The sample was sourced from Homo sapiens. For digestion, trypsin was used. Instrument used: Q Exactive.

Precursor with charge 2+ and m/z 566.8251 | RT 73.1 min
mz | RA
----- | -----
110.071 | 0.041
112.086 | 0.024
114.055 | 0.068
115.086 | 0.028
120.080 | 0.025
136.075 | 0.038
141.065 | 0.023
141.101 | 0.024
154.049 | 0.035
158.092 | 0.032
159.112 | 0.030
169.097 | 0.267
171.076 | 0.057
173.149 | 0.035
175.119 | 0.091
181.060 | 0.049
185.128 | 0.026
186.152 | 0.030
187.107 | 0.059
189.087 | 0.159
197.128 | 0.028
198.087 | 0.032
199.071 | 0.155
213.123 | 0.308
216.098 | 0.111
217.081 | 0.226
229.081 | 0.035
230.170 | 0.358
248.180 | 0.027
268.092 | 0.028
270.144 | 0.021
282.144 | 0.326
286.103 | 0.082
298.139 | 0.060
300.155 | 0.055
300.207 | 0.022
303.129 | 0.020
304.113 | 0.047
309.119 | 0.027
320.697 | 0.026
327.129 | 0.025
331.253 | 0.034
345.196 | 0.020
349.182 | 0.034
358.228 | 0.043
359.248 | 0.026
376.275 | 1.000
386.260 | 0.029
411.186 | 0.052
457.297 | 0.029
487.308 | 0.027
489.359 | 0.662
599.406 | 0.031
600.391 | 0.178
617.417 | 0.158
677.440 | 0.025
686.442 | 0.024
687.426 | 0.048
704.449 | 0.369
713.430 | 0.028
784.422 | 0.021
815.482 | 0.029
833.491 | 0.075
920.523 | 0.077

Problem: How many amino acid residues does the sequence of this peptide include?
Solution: A total of 8 residues.

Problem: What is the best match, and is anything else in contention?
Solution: (+42.01)-AVSESQLK(+229.16)
Confidence: 99%

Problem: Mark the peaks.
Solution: 376.28 = y(1), 489.36 = y(2), 617.42 = y(3), 704.45 = y(4), 833.49 = y(5), 920.52 = y(6), 114.06 = b(1), 213.12 = b(2), 300.16 = b(3), 359.25 = y(1)-NH3, 599.41 = y(3)-H2O, 600.39 = y(3)-NH3, 686.44 = y(4)-H2O, 687.43 = y(4)-NH3, 815.48 = y(5)-H2O, 282.14 = b(3)-H2O, 411.19 = b(4)-H2O, 185.13 = a(2), 159.11 = int VS-CO, 169.10 = int VS-H2O, 187.11 = int VS, 189.09 = int SE-CO, 198.09 = int SQ-H2O, 199.07 = int SE-H2O, 216.10 = int SQ, 217.08 = int SE, 286.10 = int SES-H2O, 304.11 = int SES, 230.17 = whole tag